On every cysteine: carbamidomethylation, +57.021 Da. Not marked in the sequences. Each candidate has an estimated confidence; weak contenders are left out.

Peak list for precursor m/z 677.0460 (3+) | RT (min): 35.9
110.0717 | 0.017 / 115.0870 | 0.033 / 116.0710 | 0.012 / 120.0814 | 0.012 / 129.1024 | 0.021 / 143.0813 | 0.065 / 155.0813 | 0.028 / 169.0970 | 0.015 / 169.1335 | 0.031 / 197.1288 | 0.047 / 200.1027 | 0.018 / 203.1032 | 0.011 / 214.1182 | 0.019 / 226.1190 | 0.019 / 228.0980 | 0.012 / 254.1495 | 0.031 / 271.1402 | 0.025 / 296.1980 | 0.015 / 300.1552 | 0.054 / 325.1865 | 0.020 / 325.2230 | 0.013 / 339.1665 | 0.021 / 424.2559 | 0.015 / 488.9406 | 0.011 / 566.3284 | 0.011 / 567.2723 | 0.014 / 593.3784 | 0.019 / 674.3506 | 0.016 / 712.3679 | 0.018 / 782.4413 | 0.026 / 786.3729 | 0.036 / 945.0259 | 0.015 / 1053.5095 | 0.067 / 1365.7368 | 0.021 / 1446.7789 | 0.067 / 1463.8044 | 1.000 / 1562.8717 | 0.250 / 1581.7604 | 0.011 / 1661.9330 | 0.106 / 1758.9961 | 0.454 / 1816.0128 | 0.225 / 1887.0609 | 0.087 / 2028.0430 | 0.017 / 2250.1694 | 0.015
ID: AAAGPVVPPCPGRIRHFKV
Assignment confidence: high
Mods: only the fixed ones | Formula: C92H149N29O21S | Cleavages seen: 7 of 18 | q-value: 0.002
Labelled peaks: H immonium (110.0717) | a2+ (115.0870) | F immonium (120.0814) | b2+ (143.0813) | GP internal (155.0813) | y3++ (197.1288) | AAG internal (200.1027) | b3+ (214.1182) | AGP internal (226.1190) | GPV internal (254.1495) | b4+ (271.1402) | PVV internal (296.1980) | AGPV internal (325.1865) | b7+ (566.3284) | y12-NH3+ (1446.7789) | y12+ (1463.8044) | y13+ (1562.8717) | y14+ (1661.9330) | y15+ (1758.9961) | y16+ (1816.0128) | y17+ (1887.0609)

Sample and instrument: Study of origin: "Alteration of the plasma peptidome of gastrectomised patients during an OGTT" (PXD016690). Organism of origin: Homo sapiens. Experimental condition: material: blood plasma; extract: acetonitrile precipitation and HLB solid-phase extraction (peptides). Undigested sample; no protease applied. The measurements were made on Q Exactive.